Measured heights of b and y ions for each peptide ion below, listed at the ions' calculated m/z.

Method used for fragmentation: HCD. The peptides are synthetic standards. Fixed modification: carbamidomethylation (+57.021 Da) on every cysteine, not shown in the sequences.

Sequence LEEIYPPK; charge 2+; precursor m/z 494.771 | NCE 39
'147.1128' '7' y1
'243.1339' '22' b2
'244.1656' '35' y2
'341.2183' '100' y3
'372.1765' '10' b3
'485.2606' '1' b4
'504.2816' '9' y4
'617.3657' '1' y5
'746.4083' '6' y6
'875.4509' '3' y7

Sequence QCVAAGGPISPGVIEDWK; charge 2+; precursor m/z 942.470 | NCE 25
'147.1128' '7' y1
'289.0965' '34' b2
'333.1921' '21' y2
'388.1649' '29' b3
'448.2191' '14' y3
'459.2020' '20' b4
'530.2391' '18' b5
'577.2617' '17' y4
'587.2606' '6' b6
'620.8323' '3' y11++
'644.2820' '10' b7
'649.3430' '2' y12++
'690.3457' '33' y5
'713.3723' '2' y14++
'748.8908' '2' y15++
'798.4250' '5' y16++
'846.4356' '6' y7
'854.4189' '13' b9
'941.4509' '20' b10
'943.4883' '100' y8
'1030.5204' '63' y9
'1194.5936' '7' b13
'1240.6572' '55' y11
'1297.6787' '38' y12
'1307.6776' '6' b14
'1354.7002' '93' y13
'1425.7373' '50' y14
'1436.7202' '3' b15
'1496.7744' '44' y15
'1595.8428' '18' y16

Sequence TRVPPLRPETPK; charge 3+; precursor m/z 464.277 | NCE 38
'147.1128' '17' y1
'179.1159' '1' b3++
'227.6423' '10' b4++
'244.1656' '24' y2
'258.1561' '19' b2
'276.1686' '4' b5++
'286.1579' '1' y5++
'345.2133' '3' y3
'357.2245' '29' b3
'410.7612' '23' b7++
'454.2773' '2' b4
'459.2876' '5' b8++
'469.2769' '3' y8++
'474.2558' '1' y4
'517.8033' '7' y9++
'523.8089' '100' b9++
'551.3300' '9' b5
'567.3375' '1' y10++
'571.3086' '4' y5
'574.3328' '38' b10++
'622.8591' '2' b11++
'664.4141' '5' b6
'727.4097' '1' y6
'937.5466' '4' y8
'1034.5994' '1' y9

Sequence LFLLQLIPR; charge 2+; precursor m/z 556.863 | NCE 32
'175.1190' '7' y1
'261.1598' '100' b2
'272.1717' '45' y2
'313.7029' '3' y5++
'370.2449' '3' y6++
'374.2438' '35' b3
'385.2558' '22' y3
'426.7869' '1' y7++
'487.3279' '4' b4
'498.3398' '38' y4
'500.3211' '1' y8++
'615.3865' '4' b5
'626.3984' '66' y5
'728.4705' '2' b6
'739.4825' '60' y6
'841.5546' '1' b7
'852.5665' '62' y7
'999.6349' '8' y8

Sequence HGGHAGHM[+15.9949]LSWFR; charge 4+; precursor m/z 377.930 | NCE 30
'175.1190' '41' y1
'195.0876' '24' b2
'218.7667' '16' b7+++
'252.1091' '5' b3
'259.1169' '2' b6++
'267.7785' '17' b8+++
'322.1874' '36' y2
'327.6464' '100' b7++
'389.1680' '7' b4
'401.1641' '25' b8++
'460.2051' '10' b5
'508.2667' '43' y3
'517.2266' '27' b6
'595.2987' '70' y4
'654.2855' '5' b7
'708.3828' '17' y5

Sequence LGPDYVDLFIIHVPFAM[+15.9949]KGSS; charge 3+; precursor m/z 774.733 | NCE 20
'171.1128' '11' b2
'268.1656' '4' b3
'372.1733' '4' y7++
'378.1983' '3' y4
'383.1925' '23' b4
'420.6996' '12' y8++
'470.2339' '5' y9++
'538.7633' '11' y10++
'546.2559' '30' b5
'595.3054' '11' y11++
'596.2708' '3' y6
'645.3243' '19' b6
'651.8474' '16' y12++
'692.3690' '50' b12++
'725.3816' '17' y13++
'741.9032' '79' b13++
'760.3512' '13' b7
'781.9236' '20' y14++
'839.4371' '65' y15++
'840.3920' '100' y8
'873.4352' '4' b8
'888.9713' '73' y16++
'939.4604' '12' y9
'970.5029' '42' y17++
'973.0001' '5' b17++
'1020.5037' '6' b9
'1028.0165' '19' y18++
'1076.5428' '26' y19++
'1105.0536' '27' y20++
'1246.6718' '3' b11

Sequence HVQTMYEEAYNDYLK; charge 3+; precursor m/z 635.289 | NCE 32
'147.1128' '42' y1
'233.6241' '4' b4++
'237.1346' '31' b2
'260.1969' '27' y2
'365.1932' '19' b3
'380.6760' '5' b6++
'408.2003' '10' y6++
'423.2602' '24' y3
'445.1973' '5' b7++
'466.2408' '63' b4
'538.2871' '24' y4
'597.2814' '100' b5
'652.3301' '70' y5
'760.3447' '73' b6
'815.3934' '98' y6
'886.4305' '66' y7
'889.3873' '50' b7
'1015.4731' '46' y8
'1018.4299' '26' b8
'1089.4669' '16' b9
'1144.5157' '23' y9
'1307.5790' '8' y10